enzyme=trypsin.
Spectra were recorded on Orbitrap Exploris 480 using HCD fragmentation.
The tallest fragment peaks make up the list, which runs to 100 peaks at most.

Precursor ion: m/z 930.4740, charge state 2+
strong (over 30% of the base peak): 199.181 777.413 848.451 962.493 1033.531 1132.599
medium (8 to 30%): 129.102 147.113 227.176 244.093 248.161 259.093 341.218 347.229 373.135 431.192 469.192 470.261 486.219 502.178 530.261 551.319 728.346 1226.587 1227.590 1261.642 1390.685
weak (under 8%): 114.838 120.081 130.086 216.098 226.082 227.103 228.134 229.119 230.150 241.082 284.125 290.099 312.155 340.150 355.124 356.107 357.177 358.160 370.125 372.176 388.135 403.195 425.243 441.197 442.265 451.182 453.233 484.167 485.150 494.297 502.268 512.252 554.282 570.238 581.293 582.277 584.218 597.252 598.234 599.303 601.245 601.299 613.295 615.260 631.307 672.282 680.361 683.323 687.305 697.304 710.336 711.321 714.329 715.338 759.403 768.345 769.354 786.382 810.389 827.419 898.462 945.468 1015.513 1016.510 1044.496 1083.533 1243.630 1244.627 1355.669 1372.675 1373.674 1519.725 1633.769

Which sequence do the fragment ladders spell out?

The 2+ precursor at m/z 930.4740 corresponds to a neutral mass of 1858.933 Da.

From a start of water plus a proton (19.018), the y ions read from the C-terminal end:
y1 147.113: +128.095 = K
y2 248.161: +101.048 = T
y3 347.229: +99.068 = V
y4 494.297: +147.068 = F
y5 551.319: +57.022 = G
y6 680.361: +129.042 = E
y7 777.413: +97.052 = P
y8 848.451: +71.038 = A
y9 962.493: +114.042 = N
y10 1033.531: +71.038 = A
y11 1132.599: +99.068 = V
y12 1261.642: +129.043 = E
y13 1390.685: +129.043 = E
y14 1519.725: +129.040 = E
y15 1633.769: +114.044 = N
From the end of the y ladder to the whole peptide (MH+): 226.17 = perhaps L/I + L/I

The b series is read from the N-terminus and starts from a proton (1.007):
b2 227.176: +226.169 = perhaps L/I + L/I
b3 341.218: +114.042 = N
b4 470.261: +129.043 = E
b5 599.303: +129.042 = E
b6 728.346: +129.043 = E
b7 827.419: +99.073 = V
b? 1083.533: +256.114 = perhaps Q + Q

These steps get as far as [226.169 Da]NEEEVANAPEGFVTK, leaving the gaps open.

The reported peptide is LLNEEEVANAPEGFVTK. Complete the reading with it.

Gap 226.169 -> LL (226.168)
Its calculated mass is 1858.931 Da, and the precursor gives 1858.933.

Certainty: very high, 99%
Peaks accounted for: {"imm(F)": 120.08, "y1-H2O": 129.10, "y1-NH3": 130.09, "y1": 147.11, "a2": 199.18, "int(NE-CO)": 216.10, "int(NE-H2O)": 226.08, "int(PE)": 227.10, "b2": 227.18, "int(LN)": 228.13, "int(EV)": 229.12, "y2-H2O": 230.15, "int(EE-H2O)": 241.08, "int(NE)": 244.09, "y2": 248.16, "int(EE)": 259.09, "int(PEG)": 284.13, "int(EEV-H2O)": 340.15, "b3": 341.22, "y3": 347.23, "int(NEE-H2O)": 355.12, "int(LNE)": 357.18, "int(EEV)": 358.16, "int(EEE-H2O)": 370.13, "int(NEE)": 373.14, "int(EEE)": 388.14, "int(PEGF)": 431.19, "a4": 442.27, "b4-NH3": 453.23, "b4": 470.26, "int(LNEE)": 486.22, "y4": 494.30, "int(NEEE)": 502.18, "int(PEGFV)": 530.26, "y5": 551.32, "b5-H2O": 581.29, "b5-NH3": 582.28, "b5": 599.30, "int(PEGFVT)": 631.31, "y6": 680.36, "b6-H2O": 710.34, "b6-NH3": 711.32, "b6": 728.35, "y7-H2O": 759.40, "y7": 777.41, "b7-NH3": 810.39, "b7": 827.42, "y8": 848.45, "y9-NH3": 945.47, "y9": 962.49, "y10-H2O": 1015.51, "y10-NH3": 1016.51, "y10": 1033.53, "b10": 1083.53, "y11": 1132.60, "y12-H2O": 1243.63, "y12-H2O isotope": 1244.63, "y12": 1261.64, "y13-H2O": 1372.68, "y13-H2O isotope": 1373.67, "y13": 1390.69, "y14": 1519.73, "y15": 1633.77}